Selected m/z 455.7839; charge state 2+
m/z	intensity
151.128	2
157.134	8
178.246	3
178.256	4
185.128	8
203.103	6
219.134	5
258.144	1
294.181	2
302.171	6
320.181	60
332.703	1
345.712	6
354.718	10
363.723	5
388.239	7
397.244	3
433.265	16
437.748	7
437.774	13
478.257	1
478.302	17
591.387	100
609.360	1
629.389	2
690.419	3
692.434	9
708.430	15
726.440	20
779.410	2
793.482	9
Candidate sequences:
1) ALPPVLTTV (confidence 99%)
Mods: none; Monoisotopic mass: 909.5535 Da; Share of listed intensity explained: 81%; Backbone bonds with an ion: 6 of 8; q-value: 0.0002; Species: Homo sapiens; Order taken from the database: A1-L2, P4-V5
Peak assignments:
157.134,a2
185.128,b2
203.103,TT internal
219.134,y2
294.181,PPV internal
302.171,y3-H2O
320.181,y3
433.265,y4
478.302,b5
591.387,b6
609.360,PPVLTT internal
629.389,y6
692.434,b7
708.430,y7-H2O
726.440,y7
793.482,b8

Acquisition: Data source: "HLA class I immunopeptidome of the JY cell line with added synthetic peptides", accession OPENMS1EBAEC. The analysed material came from Homo sapiens. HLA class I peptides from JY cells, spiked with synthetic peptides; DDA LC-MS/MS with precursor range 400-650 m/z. Sample details: strain: JY cell line. No enzymatic digestion preceded the measurement of these peptides. The spectra were recorded with CID fragmentation.